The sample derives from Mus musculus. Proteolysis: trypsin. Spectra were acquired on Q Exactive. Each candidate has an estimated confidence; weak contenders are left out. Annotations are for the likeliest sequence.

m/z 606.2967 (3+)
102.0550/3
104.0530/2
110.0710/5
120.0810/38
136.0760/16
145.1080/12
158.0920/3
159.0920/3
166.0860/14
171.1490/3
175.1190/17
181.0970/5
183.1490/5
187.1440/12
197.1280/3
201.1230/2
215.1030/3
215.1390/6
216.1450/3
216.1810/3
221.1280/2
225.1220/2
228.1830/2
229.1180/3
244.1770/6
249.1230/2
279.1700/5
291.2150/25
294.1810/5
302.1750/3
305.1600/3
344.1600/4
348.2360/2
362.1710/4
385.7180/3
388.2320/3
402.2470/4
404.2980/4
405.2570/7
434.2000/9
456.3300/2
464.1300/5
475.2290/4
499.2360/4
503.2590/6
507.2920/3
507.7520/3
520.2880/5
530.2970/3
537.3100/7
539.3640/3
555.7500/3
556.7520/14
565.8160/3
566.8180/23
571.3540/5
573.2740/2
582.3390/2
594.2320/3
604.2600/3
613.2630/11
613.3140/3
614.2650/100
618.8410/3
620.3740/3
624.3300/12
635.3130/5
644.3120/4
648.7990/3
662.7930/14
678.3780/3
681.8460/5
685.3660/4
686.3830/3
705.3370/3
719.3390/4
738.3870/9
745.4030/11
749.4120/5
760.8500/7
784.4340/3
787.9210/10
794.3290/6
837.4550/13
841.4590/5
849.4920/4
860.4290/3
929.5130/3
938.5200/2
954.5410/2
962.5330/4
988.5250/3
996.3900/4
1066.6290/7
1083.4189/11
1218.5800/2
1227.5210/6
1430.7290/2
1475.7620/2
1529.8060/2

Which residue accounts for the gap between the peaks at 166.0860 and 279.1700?
The gap equals 113.0840 and corresponds to leucine or isoleucine (L/I), which has a residue mass of 113.0841.

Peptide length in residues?
13 residues.

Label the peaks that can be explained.
166.0860: y1 | 279.1700: y2 | 434.2000: b3 | 594.2320: b4 | 499.2360: b6++ | 556.7520: b7++ | 1227.5210: b8 | 614.2650: b8++ | 662.7930: b9++ | 719.3390: b10++ | 760.8500: b11-H2O++ | 503.2590: int K[iTRAQ4plex]DD | 104.0530: imm M | 120.0810: imm F | 145.1080: whole tag

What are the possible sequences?
[iTRAQ4plex]-SSDC[Carbamidomethyl]MK[iTRAQ4plex]DDPITLF
How sure: 0.99

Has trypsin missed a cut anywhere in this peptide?
The enzyme failed to cut after K6, giving a count of 1.

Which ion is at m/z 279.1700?
The ion observed at m/z 279.1700 is y2. It represents the last 2 residues (LF), charge 1+.